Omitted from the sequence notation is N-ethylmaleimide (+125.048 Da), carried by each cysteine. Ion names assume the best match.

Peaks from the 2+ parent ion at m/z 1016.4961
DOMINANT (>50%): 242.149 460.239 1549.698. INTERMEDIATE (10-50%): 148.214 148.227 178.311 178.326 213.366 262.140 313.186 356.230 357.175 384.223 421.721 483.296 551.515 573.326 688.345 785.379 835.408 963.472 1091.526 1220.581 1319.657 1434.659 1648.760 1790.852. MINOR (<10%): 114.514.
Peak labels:
242.149  b2
262.140  y2
313.186  b3
356.230  a4
357.175  internal VEQ
384.223  b4
460.239  y4
483.296  b5
573.326  y5
688.345  y6
835.408  y7
963.472  y8
1091.526  y9
1220.581  y10
1319.657  y11
1434.659  y12
1549.698  y13
1648.760  y14
1790.852  y16
Candidate peptides:
  LQAAVDDVEQQFDLPTDK - secure, 99%
Monoisotopic mass: 2030.9797 Da
Share of listed intensity explained: 78%
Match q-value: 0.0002
Source protein: Phosphotransferase (FGENESH: predicted gene_12.176, A0A0K3CNU2)
Position in protein: 19-36
Protein's organism: Rhodotorula toruloides
Neutral mass: 2030.978 Da
Order not fixed by the main ion series: L1-Q2, P15-T16, D17-K18

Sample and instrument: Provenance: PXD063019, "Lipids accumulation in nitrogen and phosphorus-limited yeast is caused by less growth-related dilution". Species listed for the study: Yarrowia lipolytica and Rhodotorula toruloides. Conditions of this sample: strain: IFO0880; material: cells; method: label-free data-dependent acquisition, Orbitrap Fusion Lumos. Proteolytic enzyme: trypsin. The method of fragmentation was HCD.